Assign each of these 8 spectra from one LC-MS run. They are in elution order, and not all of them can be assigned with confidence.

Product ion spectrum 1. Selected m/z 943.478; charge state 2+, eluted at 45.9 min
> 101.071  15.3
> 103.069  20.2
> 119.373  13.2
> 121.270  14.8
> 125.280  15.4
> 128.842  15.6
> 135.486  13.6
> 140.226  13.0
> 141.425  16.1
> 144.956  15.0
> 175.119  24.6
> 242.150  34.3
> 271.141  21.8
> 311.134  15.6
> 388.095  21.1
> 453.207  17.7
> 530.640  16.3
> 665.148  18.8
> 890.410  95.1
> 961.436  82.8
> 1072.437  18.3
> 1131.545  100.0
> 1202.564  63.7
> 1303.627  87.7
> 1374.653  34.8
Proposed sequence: IQQAAATAGLAPTELC(+57.02)DR
Match confidence: highly likely
Calculated monoisotopic mass: 1884.9364 Da
Species: Homo sapiens
Peak annotations:
> 101.071  15.3 [imm Q]
> 103.069  20.2 [?]
> 119.373  13.2 [?]
> 121.270  14.8 [?]
> 125.280  15.4 [?]
> 128.842  15.6 [?]
> 135.486  13.6 [?]
> 140.226  13.0 [?]
> 141.425  16.1 [?]
> 144.956  15.0 [?]
> 175.119  24.6 [y_1]
> 242.150  34.3 [b_2]
> 271.141  21.8 [internal-QAA]
> 311.134  15.6 [?]
> 388.095  21.1 [?]
> 453.207  17.7 [?]
> 530.640  16.3 [?]
> 665.148  18.8 [?]
> 890.410  95.1 [y_7]
> 961.436  82.8 [y_8]
> 1072.437  18.3 [?]
> 1131.545  100.0 [y_10]
> 1202.564  63.7 [y_11]
> 1303.627  87.7 [y_12]
> 1374.653  34.8 [y_13]

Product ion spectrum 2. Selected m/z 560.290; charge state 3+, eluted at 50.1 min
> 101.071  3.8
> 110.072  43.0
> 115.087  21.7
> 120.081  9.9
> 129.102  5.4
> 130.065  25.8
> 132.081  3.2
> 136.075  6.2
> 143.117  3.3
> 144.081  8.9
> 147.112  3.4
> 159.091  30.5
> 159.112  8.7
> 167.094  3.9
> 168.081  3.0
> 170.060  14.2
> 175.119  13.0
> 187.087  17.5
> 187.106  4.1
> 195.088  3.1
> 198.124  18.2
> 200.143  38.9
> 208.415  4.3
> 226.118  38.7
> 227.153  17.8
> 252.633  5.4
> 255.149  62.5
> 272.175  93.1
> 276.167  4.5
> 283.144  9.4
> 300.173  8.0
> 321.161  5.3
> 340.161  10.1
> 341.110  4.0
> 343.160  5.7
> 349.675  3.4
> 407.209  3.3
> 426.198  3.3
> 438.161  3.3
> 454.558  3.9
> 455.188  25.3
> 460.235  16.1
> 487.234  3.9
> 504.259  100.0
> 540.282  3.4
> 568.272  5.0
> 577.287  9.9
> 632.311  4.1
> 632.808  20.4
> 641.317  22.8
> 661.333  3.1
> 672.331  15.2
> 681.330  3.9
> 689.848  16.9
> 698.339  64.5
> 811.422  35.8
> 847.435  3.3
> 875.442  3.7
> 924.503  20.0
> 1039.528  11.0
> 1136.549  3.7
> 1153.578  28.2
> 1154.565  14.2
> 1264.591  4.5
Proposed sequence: WLPQNDLLGHPMTR as its M+1 isotope
Match confidence: highly likely
Calculated monoisotopic mass: 1676.8457 Da
Peak annotations:
> 101.071  3.8 [imm Q]
> 110.072  43.0 [imm H]
> 115.087  21.7 [?]
> 120.081  9.9 [?]
> 129.102  5.4 [?]
> 130.065  25.8 [?]
> 132.081  3.2 [?]
> 136.075  6.2 [?]
> 143.117  3.3 [?]
> 144.081  8.9 [?]
> 147.112  3.4 [?]
> 159.091  30.5 [imm W]
> 159.112  8.7 [?]
> 167.094  3.9 [internal-GH-CO]
> 168.081  3.0 [?]
> 170.060  14.2 [?]
> 175.119  13.0 [y_1]
> 187.087  17.5 [?]
> 187.106  4.1 [?]
> 195.088  3.1 [internal-GH]
> 198.124  18.2 [internal-PQ-CO]
> 200.143  38.9 [?]
> 208.415  4.3 [?]
> 226.118  38.7 [internal-PQ]
> 227.153  17.8 [?]
> 252.633  5.4 [y_4++]
> 255.149  62.5 [?]
> 272.175  93.1 [a_2]
> 276.167  4.5 [y_2]
> 283.144  9.4 [?]
> 300.173  8.0 [b_2]
> 321.161  5.3 [y_5++]
> 340.161  10.1 [internal-PQN]
> 341.110  4.0 [?]
> 343.160  5.7 [internal-NDL]
> 349.675  3.4 [y_6++]
> 407.209  3.3 [y_3]
> 426.198  3.3 [?]
> 438.161  3.3 [?]
> 454.558  3.9 [?]
> 455.188  25.3 [internal-PQND]
> 460.235  16.1 [y_12+++]
> 487.234  3.9 [y_4-NH3]
> 504.259  100.0 [y_4]
> 540.282  3.4 [?]
> 568.272  5.0 [internal-PQNDL]
> 577.287  9.9 [y_10++]
> 632.311  4.1 [y_11-H2O++]
> 632.808  20.4 [y_11-NH3++]
> 641.317  22.8 [y_5]
> 661.333  3.1 [?]
> 672.331  15.2 [?]
> 681.330  3.9 [y_12-NH3++]
> 689.848  16.9 [y_12++]
> 698.339  64.5 [y_6]
> 811.422  35.8 [y_7]
> 847.435  3.3 [?]
> 875.442  3.7 [?]
> 924.503  20.0 [y_8]
> 1039.528  11.0 [y_9]
> 1136.549  3.7 [y_10-NH3]
> 1153.578  28.2 [y_10]
> 1154.565  14.2 [?]
> 1264.591  4.5 [y_11-NH3]

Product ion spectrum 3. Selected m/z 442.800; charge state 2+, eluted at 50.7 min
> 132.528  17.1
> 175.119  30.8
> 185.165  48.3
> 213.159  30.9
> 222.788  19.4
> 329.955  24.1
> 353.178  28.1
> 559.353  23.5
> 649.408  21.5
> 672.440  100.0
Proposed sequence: VLLTVLAR
Match confidence: highly likely
Calculated monoisotopic mass: 883.5855 Da
Species: Homo sapiens
Peak annotations:
> 132.528  17.1 [?]
> 175.119  30.8 [y_1]
> 185.165  48.3 [a_2]
> 213.159  30.9 [b_2]
> 222.788  19.4 [?]
> 329.955  24.1 [?]
> 353.178  28.1 [?]
> 559.353  23.5 [y_5]
> 649.408  21.5 [?]
> 672.440  100.0 [y_6]

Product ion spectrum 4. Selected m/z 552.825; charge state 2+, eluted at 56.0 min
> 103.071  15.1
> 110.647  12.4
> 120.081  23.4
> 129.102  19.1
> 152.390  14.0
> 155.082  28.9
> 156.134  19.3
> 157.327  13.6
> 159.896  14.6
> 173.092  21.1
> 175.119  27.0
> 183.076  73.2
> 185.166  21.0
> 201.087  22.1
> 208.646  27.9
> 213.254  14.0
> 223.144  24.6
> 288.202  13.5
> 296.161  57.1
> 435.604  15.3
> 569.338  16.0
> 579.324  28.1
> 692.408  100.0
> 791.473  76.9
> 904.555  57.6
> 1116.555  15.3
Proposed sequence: EAILQVLYR
Match confidence: highly likely
Calculated monoisotopic mass: 1103.6339 Da
Species: Homo sapiens
Peak annotations:
> 103.071  15.1 [?]
> 110.647  12.4 [?]
> 120.081  23.4 [?]
> 129.102  19.1 [?]
> 152.390  14.0 [?]
> 155.082  28.9 [?]
> 156.134  19.3 [?]
> 157.327  13.6 [?]
> 159.896  14.6 [?]
> 173.092  21.1 [a_2]
> 175.119  27.0 [y_1]
> 183.076  73.2 [b_2-H2O]
> 185.166  21.0 [?]
> 201.087  22.1 [b_2]
> 208.646  27.9 [?]
> 213.254  14.0 [?]
> 223.144  24.6 [?]
> 288.202  13.5 [?]
> 296.161  57.1 [b_3-H2O]
> 435.604  15.3 [?]
> 569.338  16.0 [?]
> 579.324  28.1 [?]
> 692.408  100.0 [?]
> 791.473  76.9 [y_6]
> 904.555  57.6 [y_7]
> 1116.555  15.3 [?]

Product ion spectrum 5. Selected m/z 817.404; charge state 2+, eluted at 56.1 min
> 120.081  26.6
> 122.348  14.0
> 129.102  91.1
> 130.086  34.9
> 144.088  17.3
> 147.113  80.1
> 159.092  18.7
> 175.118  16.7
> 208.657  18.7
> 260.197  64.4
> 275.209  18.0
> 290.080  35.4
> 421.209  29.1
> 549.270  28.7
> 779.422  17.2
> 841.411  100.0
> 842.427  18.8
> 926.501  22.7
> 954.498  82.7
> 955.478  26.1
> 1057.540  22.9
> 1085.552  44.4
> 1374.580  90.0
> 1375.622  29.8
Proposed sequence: AERDGLAQLMC(+57.02)ELK
Match confidence: highly likely
Calculated monoisotopic mass: 1632.7964 Da
Species: Homo sapiens
Peak annotations:
> 120.081  26.6 [?]
> 122.348  14.0 [?]
> 129.102  91.1 [y_1-H2O]
> 130.086  34.9 [y_1-NH3]
> 144.088  17.3 [?]
> 147.113  80.1 [y_1]
> 159.092  18.7 [?]
> 175.118  16.7 [?]
> 208.657  18.7 [?]
> 260.197  64.4 [y_2]
> 275.209  18.0 [?]
> 290.080  35.4 [internal-C(+57.02)E]
> 421.209  29.1 [b_8++]
> 549.270  28.7 [y_4]
> 779.422  17.2 [?]
> 841.411  100.0 [b_8]
> 842.427  18.8 [?]
> 926.501  22.7 [a_9]
> 954.498  82.7 [b_9]
> 955.478  26.1 [?]
> 1057.540  22.9 [a_10]
> 1085.552  44.4 [b_10]
> 1374.580  90.0 [?]
> 1375.622  29.8 [?]

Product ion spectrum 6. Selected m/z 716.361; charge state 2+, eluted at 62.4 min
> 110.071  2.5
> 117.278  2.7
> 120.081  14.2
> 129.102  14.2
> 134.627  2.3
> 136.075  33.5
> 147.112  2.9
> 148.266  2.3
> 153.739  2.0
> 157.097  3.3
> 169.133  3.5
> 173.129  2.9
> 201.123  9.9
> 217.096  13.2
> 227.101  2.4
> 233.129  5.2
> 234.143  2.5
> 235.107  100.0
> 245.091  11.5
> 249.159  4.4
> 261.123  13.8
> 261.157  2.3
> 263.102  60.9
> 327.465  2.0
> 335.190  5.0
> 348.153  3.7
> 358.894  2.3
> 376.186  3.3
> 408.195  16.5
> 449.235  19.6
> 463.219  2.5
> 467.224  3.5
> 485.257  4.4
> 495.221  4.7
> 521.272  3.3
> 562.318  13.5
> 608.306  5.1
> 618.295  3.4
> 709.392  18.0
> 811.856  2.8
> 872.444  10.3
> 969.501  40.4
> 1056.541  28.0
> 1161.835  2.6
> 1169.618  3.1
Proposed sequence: no confident match

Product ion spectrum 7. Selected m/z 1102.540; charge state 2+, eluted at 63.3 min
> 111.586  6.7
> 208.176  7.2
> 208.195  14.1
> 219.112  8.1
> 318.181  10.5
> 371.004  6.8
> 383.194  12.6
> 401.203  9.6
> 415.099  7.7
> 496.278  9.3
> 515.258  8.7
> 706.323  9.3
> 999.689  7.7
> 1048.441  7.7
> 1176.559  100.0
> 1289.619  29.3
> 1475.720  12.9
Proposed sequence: GEITLSQWIPLMEENC(+57.02)RK
Match confidence: highly likely
Calculated monoisotopic mass: 2203.0766 Da
Species: Homo sapiens
Peak annotations:
> 111.586  6.7 [?]
> 208.176  7.2 [?]
> 208.195  14.1 [?]
> 219.112  8.1 [?]
> 318.181  10.5 [?]
> 371.004  6.8 [?]
> 383.194  12.6 [b_4-H2O]
> 401.203  9.6 [b_4]
> 415.099  7.7 [?]
> 496.278  9.3 [b_5-H2O]
> 515.258  8.7 [internal-LSQW]
> 706.323  9.3 [y_5]
> 999.689  7.7 [?]
> 1048.441  7.7 [?]
> 1176.559  100.0 [y_9]
> 1289.619  29.3 [y_10]
> 1475.720  12.9 [y_11]

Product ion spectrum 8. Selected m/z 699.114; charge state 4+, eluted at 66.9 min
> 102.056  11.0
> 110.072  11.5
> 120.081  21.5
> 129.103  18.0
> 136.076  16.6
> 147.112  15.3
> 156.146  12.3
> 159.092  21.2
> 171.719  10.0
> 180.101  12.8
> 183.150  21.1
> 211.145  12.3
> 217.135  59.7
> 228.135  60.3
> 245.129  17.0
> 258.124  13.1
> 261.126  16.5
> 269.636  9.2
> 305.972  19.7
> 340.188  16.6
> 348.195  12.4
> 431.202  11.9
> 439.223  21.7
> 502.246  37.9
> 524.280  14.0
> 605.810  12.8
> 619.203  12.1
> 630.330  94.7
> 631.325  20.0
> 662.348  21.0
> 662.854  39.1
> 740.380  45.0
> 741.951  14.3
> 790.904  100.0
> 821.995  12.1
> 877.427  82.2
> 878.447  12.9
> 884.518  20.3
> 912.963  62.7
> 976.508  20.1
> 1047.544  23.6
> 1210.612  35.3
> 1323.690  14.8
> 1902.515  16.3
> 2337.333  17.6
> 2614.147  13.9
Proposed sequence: LM(+15.99)LAAGGPLEPFWALYAVHNQSHVR
Match confidence: highly likely
Calculated monoisotopic mass: 2792.4221 Da
Species: Homo sapiens
Peak annotations:
> 102.056  11.0 [imm E]
> 110.072  11.5 [imm H]
> 120.081  21.5 [imm F]
> 129.103  18.0 [?]
> 136.076  16.6 [imm Y]
> 147.112  15.3 [?]
> 156.146  12.3 [?]
> 159.092  21.2 [imm W]
> 171.719  10.0 [?]
> 180.101  12.8 [?]
> 183.150  21.1 [internal-PL-CO]
> 211.145  12.3 [internal-PL]
> 217.135  59.7 [internal-PF-CO]
> 228.135  60.3 [?]
> 245.129  17.0 [internal-PF]
> 258.124  13.1 [internal-WA]
> 261.126  16.5 [b_2]
> 269.636  9.2 [?]
> 305.972  19.7 [?]
> 340.188  16.6 [internal-PLE]
> 348.195  12.4 [?]
> 431.202  11.9 [?]
> 439.223  21.7 [y_7++]
> 502.246  37.9 [internal-PFWA]
> 524.280  14.0 [y_9++]
> 605.810  12.8 [y_10++]
> 619.203  12.1 [?]
> 630.330  94.7 [b_7]
> 631.325  20.0 [?]
> 662.348  21.0 [y_11++]
> 662.854  39.1 [?]
> 740.380  45.0 [y_6]
> 741.951  14.3 [?]
> 790.904  100.0 [y_13++]
> 821.995  12.1 [?]
> 877.427  82.2 [y_7]
> 878.447  12.9 [?]
> 884.518  20.3 [?]
> 912.963  62.7 [y_15++]
> 976.508  20.1 [y_8]
> 1047.544  23.6 [y_9]
> 1210.612  35.3 [y_10]
> 1323.690  14.8 [y_11]
> 1902.515  16.3 [?]
> 2337.333  17.6 [?]
> 2614.147  13.9 [?]

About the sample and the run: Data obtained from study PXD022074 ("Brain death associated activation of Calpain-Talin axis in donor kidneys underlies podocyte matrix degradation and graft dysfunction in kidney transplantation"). The sample was taken from Homo sapiens. The sample: run type: fraction series; material: kidney cortex biopsy, pooled; fraction: gel slice 12. The sample was digested using trypsin. Data were collected on Q Exactive HF.